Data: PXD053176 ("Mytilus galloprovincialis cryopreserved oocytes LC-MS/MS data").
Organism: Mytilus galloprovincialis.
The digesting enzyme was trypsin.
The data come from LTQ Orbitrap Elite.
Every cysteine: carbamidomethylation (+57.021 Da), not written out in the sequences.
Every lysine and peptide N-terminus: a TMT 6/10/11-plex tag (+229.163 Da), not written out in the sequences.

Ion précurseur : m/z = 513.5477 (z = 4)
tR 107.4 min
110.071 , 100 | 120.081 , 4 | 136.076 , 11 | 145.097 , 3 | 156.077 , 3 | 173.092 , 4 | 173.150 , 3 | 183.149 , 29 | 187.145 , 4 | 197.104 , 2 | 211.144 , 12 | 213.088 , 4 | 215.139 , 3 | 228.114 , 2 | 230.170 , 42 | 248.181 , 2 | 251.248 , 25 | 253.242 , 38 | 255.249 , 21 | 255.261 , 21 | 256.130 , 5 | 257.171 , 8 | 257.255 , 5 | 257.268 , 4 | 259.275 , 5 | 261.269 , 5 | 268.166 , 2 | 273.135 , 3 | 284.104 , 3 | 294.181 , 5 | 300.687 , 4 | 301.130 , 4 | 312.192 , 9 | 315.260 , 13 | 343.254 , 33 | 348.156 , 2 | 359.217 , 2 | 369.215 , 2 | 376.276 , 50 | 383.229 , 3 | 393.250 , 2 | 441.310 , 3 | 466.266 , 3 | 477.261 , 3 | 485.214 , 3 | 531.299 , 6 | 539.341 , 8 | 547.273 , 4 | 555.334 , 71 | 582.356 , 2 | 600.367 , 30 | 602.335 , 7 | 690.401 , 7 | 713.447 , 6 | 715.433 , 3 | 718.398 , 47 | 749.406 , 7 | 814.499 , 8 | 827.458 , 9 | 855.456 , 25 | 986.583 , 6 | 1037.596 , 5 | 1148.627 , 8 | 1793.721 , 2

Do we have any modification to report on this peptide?
Yes. Modification entry: deamidation on N3.

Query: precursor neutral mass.
With 1.00728 as the proton mass, (m/z − 1.00728) × 4 = 2050.162 Da.

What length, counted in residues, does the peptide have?
The peptide is 14 residues long.

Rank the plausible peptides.
LPN[Deamidated]YHPITATLSHK
Posterior probability: 0.98
Other contenders: nothing close

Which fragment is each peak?
imm H at 110.071, imm Y at 136.076, int TA-CO at 145.097, int TA at 173.092, int PI-CO at 183.149, int IT-CO at 187.145, int PI at 211.144, int PN[Deamidated] at 213.088, int IT at 215.139, intact tag at 230.170, y2 2+ at 257.171, int YH-CO at 273.135, int PIT-H2O at 294.181, y3 2+ at 300.687, int YH at 301.130, int PIT at 312.192, a1 at 315.260, b1 at 343.254, y1 at 376.276, int PITA at 383.229, b3 at 555.334, y3-H2O at 582.356, y3 at 600.367, a4 at 690.401, y4 at 713.447, b4 at 718.398, y5 at 814.499, a5 at 827.458, b5 at 855.456, y7 at 986.583, b8-H2O at 1148.627

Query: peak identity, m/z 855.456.
At m/z 855.456 the ion is b5, which denotes the first 5 residues (LPNYH), charge 1+.

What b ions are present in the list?
b1, b3, b4 and b5.